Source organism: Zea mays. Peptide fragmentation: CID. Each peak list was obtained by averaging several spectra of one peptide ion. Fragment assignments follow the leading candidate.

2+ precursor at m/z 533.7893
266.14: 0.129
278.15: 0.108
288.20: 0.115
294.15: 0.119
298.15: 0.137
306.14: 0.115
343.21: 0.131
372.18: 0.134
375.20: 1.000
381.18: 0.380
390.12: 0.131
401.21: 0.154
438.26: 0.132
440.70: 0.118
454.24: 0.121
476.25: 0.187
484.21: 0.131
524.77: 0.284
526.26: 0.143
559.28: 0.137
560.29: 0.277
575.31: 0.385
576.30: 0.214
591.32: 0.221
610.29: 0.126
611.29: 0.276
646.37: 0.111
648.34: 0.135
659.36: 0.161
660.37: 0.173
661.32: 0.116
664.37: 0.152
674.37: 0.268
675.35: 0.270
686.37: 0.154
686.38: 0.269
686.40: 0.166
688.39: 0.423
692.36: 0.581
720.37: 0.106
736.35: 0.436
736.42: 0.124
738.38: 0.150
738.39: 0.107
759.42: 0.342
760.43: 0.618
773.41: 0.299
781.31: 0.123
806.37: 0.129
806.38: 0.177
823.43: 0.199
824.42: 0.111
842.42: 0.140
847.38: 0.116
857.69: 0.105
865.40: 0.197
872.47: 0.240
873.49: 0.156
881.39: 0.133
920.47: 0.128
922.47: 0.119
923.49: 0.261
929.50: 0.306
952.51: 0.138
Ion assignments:
y2: 278.15
b3: 294.15
y3: 375.20
b4: 381.18
y4: 476.25
prec-H2O²⁺: 524.77
b6: 591.32
a7: 664.37
b7-H2O: 674.37
y6: 686.38
b7: 692.36
y7: 773.41
y8: 872.47
y8 13C: 873.49
b9: 920.47
y9: 929.50
Shortlist:
1. HGVSPLTPMK: 0.99
Mods: none
Monoisotopic mass: 1065.5641 Da
Bonds covered: 8 of 9
Residues the ladder does not order: P5-L6